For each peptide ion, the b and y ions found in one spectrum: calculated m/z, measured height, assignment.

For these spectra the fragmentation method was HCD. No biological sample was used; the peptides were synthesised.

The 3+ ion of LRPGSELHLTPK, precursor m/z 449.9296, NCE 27
147.1128	22	y1
244.1656	43	y2
270.1924	12	b2
298.1818	52	y5²⁺
320.6743	3	b6²⁺
345.2133	20	y3
354.7238	41	y6²⁺
377.2163	3	b7²⁺
445.7458	80	b8²⁺
458.2973	27	y4
502.2878	35	b9²⁺
511.2987	8	b5
539.7982	22	y10²⁺
552.8116	100	b10²⁺
595.3562	33	y5
601.3380	26	b11²⁺
640.3413	86	b6
708.4403	6	y6
753.4254	66	b7
890.4843	10	b8
1003.5684	2	b9

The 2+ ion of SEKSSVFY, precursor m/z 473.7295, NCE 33
182.0812	100	y1
217.0819	7	b2
329.1496	26	y2
345.1768	6	b3
428.2180	2	y3
432.2089	7	b4
519.2409	8	b5
618.3093	42	b6
730.3770	7	y6
765.3777	9	b7

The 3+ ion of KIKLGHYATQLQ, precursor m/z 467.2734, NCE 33
147.0764	100	y1
242.1863	5	b2
260.1605	13	y2
370.2813	2	b3
420.7581	5	b7²⁺
456.2767	15	b8²⁺
483.3653	1	b4
506.8005	21	b9²⁺
570.8298	36	b10²⁺
627.3719	8	b11²⁺
677.4457	4	b6
840.5090	2	b7
911.5461	2	b8
1140.6523	2	b10

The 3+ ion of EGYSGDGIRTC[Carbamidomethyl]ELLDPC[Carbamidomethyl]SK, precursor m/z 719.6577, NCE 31
147.1128	6	y1
187.0713	8	b2
234.1448	7	y2
350.1347	4	b3
394.1755	6	y3
491.2282	100	y4
606.2552	13	y5
689.8263	8	y11²⁺
746.3683	3	y12²⁺
774.8791	18	y13²⁺
832.3925	14	y14²⁺
860.9033	31	y15²⁺
904.4193	33	y16²⁺
961.4659	3	y8
985.9509	3	y17²⁺
1014.4617	3	y18²⁺

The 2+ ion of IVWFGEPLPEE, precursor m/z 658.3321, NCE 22
148.0604	9	y1
213.1598	6	b2
277.1030	3	y2
374.1558	100	y3
399.2391	7	b3
546.3075	6	b4
584.2926	19	y5
603.3289	2	b5
713.3352	2	y6
732.3715	18	b6
770.3567	5	y7
829.4243	5	b7
917.4251	3	y8
942.5084	37	b8
1039.5612	1	b9
1103.5044	6	y9
1168.6038	4	b10

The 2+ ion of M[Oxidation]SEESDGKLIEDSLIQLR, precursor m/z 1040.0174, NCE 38
175.1190	43	y1
235.0747	41	b2
288.2030	13	y2
364.1173	24	b3
416.2616	24	y3
493.1599	5	b4
529.3456	10	y4
642.4297	10	y5
729.4617	100	y6
844.4887	38	y7
966.4996	5	y17²⁺
973.5313	69	y8
993.4194	6	b9
1086.6154	85	y9
1199.6995	88	y10
1327.7944	13	y11
1384.8158	35	y12
1499.8428	13	y13
1586.8748	14	y14

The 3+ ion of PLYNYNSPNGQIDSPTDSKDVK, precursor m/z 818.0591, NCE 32
147.1128	24	y1
211.1441	72	b2
246.1812	61	y2
361.2082	19	y3
374.2074	26	b3
445.2349	24	y8²⁺
488.2504	37	b4
488.7509	12	y9²⁺
489.3031	10	y4
546.2644	6	y10²⁺
576.3351	44	y5
651.3137	29	b5
691.3621	16	y6
765.3566	26	b6
792.4098	25	y7
800.8943	18	y15²⁺
844.4103	11	y16²⁺
852.3887	38	b7
889.4625	85	y8
949.4414	4	b8
976.4946	78	y9
982.9634	3	y18²⁺
1046.4845	7	b19²⁺
1063.4844	11	b9
1091.5215	100	y10
1120.5059	8	b10
1121.5166	11	y20²⁺
1204.6056	49	y11
1248.5643	13	b11
1389.6857	6	y13
1503.7285	5	y14
1600.7812	9	y15

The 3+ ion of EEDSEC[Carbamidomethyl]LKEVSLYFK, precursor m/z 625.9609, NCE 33
147.1128	67	y1
259.0925	7	b2
294.1812	100	y2
457.2445	59	y3
507.2870	24	y8²⁺
570.3286	30	y4
643.8443	54	y10²⁺
657.3607	88	y5
708.3656	23	y11²⁺
751.8816	68	y12²⁺
756.4291	30	y6
809.3951	88	y13²⁺
885.4716	69	y7
1013.5666	47	y8
1126.6506	20	y9

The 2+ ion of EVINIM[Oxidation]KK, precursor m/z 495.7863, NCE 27
147.1128	9	y1
229.1183	50	b2
275.2078	7	y2
325.1887	10	y5²⁺
342.2024	4	b3
381.7307	67	y6²⁺
422.2432	20	y3
431.2650	20	y7²⁺
456.2453	4	b4
535.3272	22	y4
569.3293	2	b5
649.3702	70	y5
716.3647	2	b6
762.4542	100	y6
844.4597	4	b7
861.5226	2	y7

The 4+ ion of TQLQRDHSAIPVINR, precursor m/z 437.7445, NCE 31
175.1190	18	y1
201.6266	3	y3²⁺
230.1135	10	b2
289.1619	25	y2
299.6872	29	y5²⁺
322.8299	3	b8³⁺
343.1976	1	b3
346.5089	3	b9³⁺
402.2459	100	y3
440.2252	15	b7²⁺
483.7412	37	b8²⁺
501.3144	24	y4
519.2598	86	b9²⁺
575.8018	50	b10²⁺
598.3671	28	y5
624.3282	3	b11²⁺
742.3842	2	b6
1037.5123	2	b9

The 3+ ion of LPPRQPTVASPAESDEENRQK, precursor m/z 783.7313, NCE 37
147.1128	14	y1
211.1441	29	b2
275.1714	9	y2
395.7321	15	b7²⁺
402.2039	12	y6²⁺
431.2725	21	y3
445.2664	19	b8²⁺
459.7174	6	y7²⁺
464.2980	9	b4
480.7849	7	b9²⁺
503.2334	14	y8²⁺
545.3154	36	y4
567.7547	7	y9²⁺
592.3566	16	b5
603.2733	14	y10²⁺
651.7997	57	y11²⁺
674.3580	26	y5
695.3157	12	y12²⁺
790.4570	16	b7
803.4006	75	y6
889.5254	34	b8
918.4276	33	y7
960.5625	44	b9
1005.4596	100	y8
1047.5946	62	b10
1070.0249	39	y19²⁺
1134.5022	68	y9
1205.5393	51	y10
1302.5920	84	y11
1389.6240	26	y12
1460.6611	13	y13
1546.7860	8	b15

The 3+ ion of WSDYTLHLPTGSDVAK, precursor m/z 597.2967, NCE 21
274.1186	23	b2
317.2183	4	y3
387.7032	27	y8²⁺
389.1456	4	b3
444.2453	8	y9²⁺
452.2034	12	b7²⁺
508.7455	23	b8²⁺
512.7747	12	y10²⁺
569.3168	8	y11²⁺
576.2988	8	y6
619.8406	15	y12²⁺
677.3464	8	y7
701.3723	27	y13²⁺
758.8857	88	y14²⁺
774.3992	69	y8
802.4017	100	y15²⁺
822.3887	4	b15²⁺
887.4833	8	y9
903.3995	4	b7